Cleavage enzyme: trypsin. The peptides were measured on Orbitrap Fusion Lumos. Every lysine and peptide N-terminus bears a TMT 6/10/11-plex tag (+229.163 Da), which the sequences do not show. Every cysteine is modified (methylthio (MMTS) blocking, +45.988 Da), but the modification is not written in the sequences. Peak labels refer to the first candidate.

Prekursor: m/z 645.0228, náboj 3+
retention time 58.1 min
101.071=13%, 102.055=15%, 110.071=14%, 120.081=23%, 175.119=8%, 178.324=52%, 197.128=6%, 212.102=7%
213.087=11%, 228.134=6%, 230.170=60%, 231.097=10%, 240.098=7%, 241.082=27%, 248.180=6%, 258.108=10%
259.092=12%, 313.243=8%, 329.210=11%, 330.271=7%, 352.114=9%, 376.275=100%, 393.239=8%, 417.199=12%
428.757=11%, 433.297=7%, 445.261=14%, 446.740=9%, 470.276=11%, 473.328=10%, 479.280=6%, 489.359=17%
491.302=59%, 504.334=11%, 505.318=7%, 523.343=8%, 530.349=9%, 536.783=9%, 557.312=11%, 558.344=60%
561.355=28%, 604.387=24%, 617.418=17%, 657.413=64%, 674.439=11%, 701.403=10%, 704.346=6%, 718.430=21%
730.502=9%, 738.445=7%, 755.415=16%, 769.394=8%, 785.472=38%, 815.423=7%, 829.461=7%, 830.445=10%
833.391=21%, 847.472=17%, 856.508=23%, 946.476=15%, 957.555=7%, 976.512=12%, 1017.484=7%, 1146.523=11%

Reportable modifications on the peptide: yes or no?
Yes, it carries deamidation on N12.

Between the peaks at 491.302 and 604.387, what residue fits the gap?
They sit 113.085 apart, and that matches leucine or isoleucine (L/I) (residue mass 113.084).

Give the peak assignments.
- immonium Q, 101.071
- immonium E, 102.055
- internal TE-H2O, 213.087
- internal VQ, 228.134
- tag ion, 230.170
- internal TE, 231.097
- internal EE-H2O, 241.082
- internal EE, 259.092
- y1, 376.275
- b2, 445.261
- y2, 491.302
- a3, 530.349
- b3, 558.344
- y3, 604.387
- b4, 657.413
- y4-NH3, 701.403
- y4, 718.430
- b5, 785.472
- y5-H2O, 829.461
- y5-NH3, 830.445
- y5, 847.472
- b6, 856.508
- b7, 957.555
- y6, 976.512

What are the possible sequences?
QSLVQATEENLN(deam)K
Match confidence: high, 99%
Not ruled out: nothing close

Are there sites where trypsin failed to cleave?
The peptide contains none.

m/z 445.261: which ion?
The peak at m/z 445.261 is the ion b2, which here means the first 2 residues (QS), charge 1+.

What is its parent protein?
Inter alpha-trypsin inhibitor, heavy chain 4 (Itih4, A6X935), residues 324 to 336.